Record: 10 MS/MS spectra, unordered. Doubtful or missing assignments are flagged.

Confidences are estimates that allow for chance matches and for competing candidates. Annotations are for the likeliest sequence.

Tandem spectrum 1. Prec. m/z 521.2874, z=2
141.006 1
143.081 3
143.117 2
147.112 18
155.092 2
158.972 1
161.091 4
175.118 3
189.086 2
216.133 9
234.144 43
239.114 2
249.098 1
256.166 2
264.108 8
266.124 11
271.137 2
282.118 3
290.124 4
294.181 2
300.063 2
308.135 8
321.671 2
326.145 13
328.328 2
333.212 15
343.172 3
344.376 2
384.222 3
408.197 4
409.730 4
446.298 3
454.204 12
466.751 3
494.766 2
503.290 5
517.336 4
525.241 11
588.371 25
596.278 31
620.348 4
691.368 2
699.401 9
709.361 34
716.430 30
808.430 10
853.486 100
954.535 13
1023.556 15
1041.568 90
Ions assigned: 147.112 is y1 +K, 234.144 is y2 +S, 333.212 is y3 +V, 446.298 is y4 +I, 517.336 is y5 +A, 588.371 is y6 +A, 716.430 is y7 +Q, 853.486 is y8 +H, 954.535 is y9 +T, 189.086 is b2 +ST, 326.145 is b3 +H, 454.204 is b4 +Q, 525.241 is b5 +A, 596.278 is b6 +A, 709.361 is b7 +I, 808.430 is b8 +V, 216.133 is y2-18, 699.401 is y7-17, 308.135 is b3-18, 161.091 is a2, 1041.568 is precursor, 143.081 is internal-AA, 239.114 is internal-TH, 256.166 is internal-AAI, 266.124 is internal-HQ, 271.137 is internal-QAA, 384.222 is internal-QAAI, 408.197 is internal-HQAA
ID: STHQAAIVSK
Reliability: 99%

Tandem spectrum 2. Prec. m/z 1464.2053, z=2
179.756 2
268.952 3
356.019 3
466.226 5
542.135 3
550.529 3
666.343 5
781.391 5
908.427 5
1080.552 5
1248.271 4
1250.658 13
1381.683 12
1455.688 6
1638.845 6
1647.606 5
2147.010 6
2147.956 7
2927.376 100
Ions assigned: 666.343 is y5, 1080.552 is y9, 1250.658 is y11 +GI, 1638.845 is y15, 2147.010 is y19, 781.391 is b8, 1455.688 is precursor-17^2, 2927.376 is precursor, 466.226 is internal-PDGPV
ID: MPDGPVALEESYSAVMGIVSEVEQYVK
Reliability: 60%

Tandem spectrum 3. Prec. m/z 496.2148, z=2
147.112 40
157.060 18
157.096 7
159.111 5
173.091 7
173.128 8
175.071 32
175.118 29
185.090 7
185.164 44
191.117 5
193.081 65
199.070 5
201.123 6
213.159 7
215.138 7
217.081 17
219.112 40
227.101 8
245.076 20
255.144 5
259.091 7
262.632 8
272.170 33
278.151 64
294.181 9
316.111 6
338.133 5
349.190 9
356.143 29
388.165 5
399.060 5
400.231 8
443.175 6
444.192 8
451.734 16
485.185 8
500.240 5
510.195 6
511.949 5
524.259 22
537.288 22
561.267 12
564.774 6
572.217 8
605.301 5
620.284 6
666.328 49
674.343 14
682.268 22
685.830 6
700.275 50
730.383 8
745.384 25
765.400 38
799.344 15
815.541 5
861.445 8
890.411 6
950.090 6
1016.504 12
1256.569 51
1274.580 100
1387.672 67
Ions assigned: 193.081 is y2 +SS, 185.090 is b2 +SP, 443.175 is b4 +EE, 572.217 is b5 +E, 700.275 is b7 +GA, 799.344 is b8 +V, 175.071 is y2-18, 682.268 is b7-18, 157.096 is a2
ID: SPEEEGAVSS
Reliability: 99%

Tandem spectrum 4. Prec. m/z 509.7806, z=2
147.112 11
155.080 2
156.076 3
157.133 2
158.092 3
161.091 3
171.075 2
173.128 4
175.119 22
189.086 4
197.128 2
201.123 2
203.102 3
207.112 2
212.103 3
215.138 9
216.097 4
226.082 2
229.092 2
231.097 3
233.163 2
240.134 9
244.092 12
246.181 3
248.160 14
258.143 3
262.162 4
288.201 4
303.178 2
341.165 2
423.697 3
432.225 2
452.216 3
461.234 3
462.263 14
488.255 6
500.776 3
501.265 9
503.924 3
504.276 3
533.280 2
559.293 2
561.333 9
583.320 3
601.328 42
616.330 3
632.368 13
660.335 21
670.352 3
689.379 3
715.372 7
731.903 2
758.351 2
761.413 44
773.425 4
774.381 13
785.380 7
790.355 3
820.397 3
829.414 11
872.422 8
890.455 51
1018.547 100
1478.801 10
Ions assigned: 175.119 is y1 +R, 288.201 is y2 +L, 462.263 is y4 +SS, 561.333 is y5 +V, 632.368 is y6 +A, 761.413 is y7 +E, 890.455 is y8 +E, 258.143 is b2 +KE, 158.092 is y1-17, 240.134 is b2-18, 500.776 is precursor-18^2, 501.265 is precursor-17^2, 1018.547 is precursor
ID: KEEAVSSLR
Reliability: 99%

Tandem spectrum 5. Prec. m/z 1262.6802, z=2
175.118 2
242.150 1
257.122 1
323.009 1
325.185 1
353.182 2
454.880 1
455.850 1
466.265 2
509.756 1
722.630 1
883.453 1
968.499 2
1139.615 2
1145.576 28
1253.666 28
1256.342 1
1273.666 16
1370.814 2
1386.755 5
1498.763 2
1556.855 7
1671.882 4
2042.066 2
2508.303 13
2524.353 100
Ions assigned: 175.118 is y1 +R, 1145.576 is y10, 1273.666 is y11 +K, 1386.755 is y12 +I, 1556.855 is y14 +GI, 1671.882 is y15 +D, 2042.066 is y18 +LEQ, 257.122 is b3 +QGA, 968.499 is b9, 353.182 is b4-17, 466.265 is b5-17, 1253.666 is precursor-18^2, 2524.353 is precursor, 242.150 is internal-GAL
ID: QGALLLEQDGIIKPWMGGEISLR
Reliability: 90%

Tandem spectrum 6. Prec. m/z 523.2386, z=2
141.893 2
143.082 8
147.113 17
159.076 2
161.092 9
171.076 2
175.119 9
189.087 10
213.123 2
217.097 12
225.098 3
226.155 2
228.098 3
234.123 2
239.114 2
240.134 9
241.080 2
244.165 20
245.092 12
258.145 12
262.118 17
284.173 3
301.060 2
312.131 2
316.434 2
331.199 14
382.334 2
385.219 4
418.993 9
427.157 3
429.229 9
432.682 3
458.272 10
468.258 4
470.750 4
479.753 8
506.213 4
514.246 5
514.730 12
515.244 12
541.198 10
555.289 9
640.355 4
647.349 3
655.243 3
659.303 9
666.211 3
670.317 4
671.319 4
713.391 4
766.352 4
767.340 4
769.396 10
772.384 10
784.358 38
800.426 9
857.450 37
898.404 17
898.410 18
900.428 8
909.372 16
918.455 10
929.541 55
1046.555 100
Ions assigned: 147.113 is y1 +K, 244.165 is y2 +P, 331.199 is y3 +S, 468.258 is y4 +H, 555.289 is y5 +S, 670.317 is y6 +D, 784.358 is y7 +N, 898.404 is y8 +N, 262.118 is b2 +FN, 226.155 is y2-18, 766.352 is y7-18, 767.340 is y7-17, 245.092 is b2-17, 234.123 is a2, 514.730 is precursor-17^2, 312.131 is internal-SHS, 427.157 is internal-DSHS
ID: FNNDSHSPK
Reliability: 99%

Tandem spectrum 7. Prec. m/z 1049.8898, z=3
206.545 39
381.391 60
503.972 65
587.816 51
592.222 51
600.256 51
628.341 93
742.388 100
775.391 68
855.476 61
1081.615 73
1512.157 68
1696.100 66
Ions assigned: 628.341 is y6, 742.388 is y7 +N, 855.476 is y8 +L, 1081.615 is y10 +LL
ID: SVAWNPSPAVCLVAAAVEDSVLLLNPALGDR
Reliability: 60%

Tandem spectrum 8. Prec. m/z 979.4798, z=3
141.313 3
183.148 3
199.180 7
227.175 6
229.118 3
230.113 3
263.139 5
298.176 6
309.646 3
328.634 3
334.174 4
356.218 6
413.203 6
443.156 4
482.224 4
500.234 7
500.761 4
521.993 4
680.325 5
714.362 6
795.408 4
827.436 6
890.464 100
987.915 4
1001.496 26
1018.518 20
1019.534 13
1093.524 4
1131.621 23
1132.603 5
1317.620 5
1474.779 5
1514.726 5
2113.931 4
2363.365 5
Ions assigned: 680.325 is y6, 890.464 is y8 +PI, 1018.518 is y9 +Q, 1131.621 is y10 +L, 227.175 is b2 +LL, 356.218 is b3 +E, 714.362 is b6 +ETQ, 827.436 is b7 +L, 1001.496 is y9-17, 500.761 is y9-18^2, 199.180 is a2, 229.118 is internal-LD, 230.113 is internal-TQ
ID: LLEETQLDMNEFDNLLQPIIDTCTK
Reliability: 90%

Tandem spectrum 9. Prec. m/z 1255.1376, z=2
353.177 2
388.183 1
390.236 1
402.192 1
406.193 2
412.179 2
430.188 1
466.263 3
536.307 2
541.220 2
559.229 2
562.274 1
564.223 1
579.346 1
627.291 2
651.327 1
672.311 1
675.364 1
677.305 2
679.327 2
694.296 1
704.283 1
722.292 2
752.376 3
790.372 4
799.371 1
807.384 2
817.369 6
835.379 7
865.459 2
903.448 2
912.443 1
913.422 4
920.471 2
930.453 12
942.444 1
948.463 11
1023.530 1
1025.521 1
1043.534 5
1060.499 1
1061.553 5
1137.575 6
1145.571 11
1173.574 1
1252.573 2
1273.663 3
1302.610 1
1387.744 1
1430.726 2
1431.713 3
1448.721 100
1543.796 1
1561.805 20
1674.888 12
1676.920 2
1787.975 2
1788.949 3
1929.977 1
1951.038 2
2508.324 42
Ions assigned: 536.307 is y4, 651.327 is y5 +D, 752.376 is y6 +T, 865.459 is y7 +L, 1023.530 is y9 +GT, 1137.575 is y10 +N, 1448.721 is y13 +PVD, 1561.805 is y14 +I, 1674.888 is y15 +L, 1787.975 is y16 +L, 1951.038 is y17 +Y, 430.188 is b5, 559.229 is b6 +E, 722.292 is b7 +Y, 835.379 is b8 +L, 948.463 is b9 +L, 1061.553 is b10 +I, 1430.726 is y13-18, 1431.713 is y13-17, 1543.796 is y14-18, 412.179 is b5-18, 541.220 is b6-18, 704.283 is b7-18, 817.369 is b8-18, 930.453 is b9-18, 1043.534 is b10-18, 694.296 is a7, 807.384 is a8, 920.471 is a9, 388.183 is internal-EYL-18, 390.236 is internal-YLL, 406.193 is internal-EYL
ID: GTDGVEYLLIPVDNGTLTDFLEK
Reliability: 99%

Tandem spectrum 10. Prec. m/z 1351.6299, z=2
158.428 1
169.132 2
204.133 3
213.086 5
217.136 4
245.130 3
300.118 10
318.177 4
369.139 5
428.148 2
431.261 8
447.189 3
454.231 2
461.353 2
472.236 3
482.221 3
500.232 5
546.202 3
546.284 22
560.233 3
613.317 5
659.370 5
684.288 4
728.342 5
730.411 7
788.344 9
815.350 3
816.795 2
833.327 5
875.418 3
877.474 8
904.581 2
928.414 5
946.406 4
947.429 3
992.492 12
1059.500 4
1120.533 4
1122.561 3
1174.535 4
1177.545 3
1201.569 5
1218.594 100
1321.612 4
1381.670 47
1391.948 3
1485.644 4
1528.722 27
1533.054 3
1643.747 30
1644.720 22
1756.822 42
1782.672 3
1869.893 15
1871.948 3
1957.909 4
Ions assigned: 204.133 is y2 +GK, 318.177 is y3 +N, 431.261 is y4 +L, 546.284 is y5 +D, 659.370 is y6 +I, 730.411 is y7 +A, 877.474 is y8 +F, 992.492 is y9 +D, 1218.594 is y11 +PE, 1381.670 is y12 +Y, 1528.722 is y13 +F, 1643.747 is y14 +D, 1756.822 is y15 +I, 1869.893 is y16 +I, 245.130 is b2 +LM, 447.189 is b4 +SD, 833.327 is b8, 946.406 is b9 +I, 1059.500 is b10 +I, 1174.535 is b11 +D, 1321.612 is b12 +F, 1201.569 is y11-17, 1177.545 is y21-17^2, 928.414 is b9-18, 217.136 is a2, 213.086 is internal-DP, 300.118 is internal-SDP, 500.232 is internal-PDSSI, 560.233 is internal-PEDFA, 613.317 is internal-PDSSII
ID: LMSDPDSSIIDFYPEDFAIDLNGK
Reliability: 99%

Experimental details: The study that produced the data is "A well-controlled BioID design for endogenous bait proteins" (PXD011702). Material from Homo sapiens was analysed. HCT116 cells, doxorubicin 1 µM and biotin 50 µM for 24 h, RIPA lysis, streptavidin bead enrichment of biotinylated proteins, on-bead trypsin digestion, label-free LC-MS/MS on Q Exactive (HCD). enzyme=trypsin. The data come from Q Exactive. Fragment peaks have been charge-reduced to 1+ wherever their charge could be determined.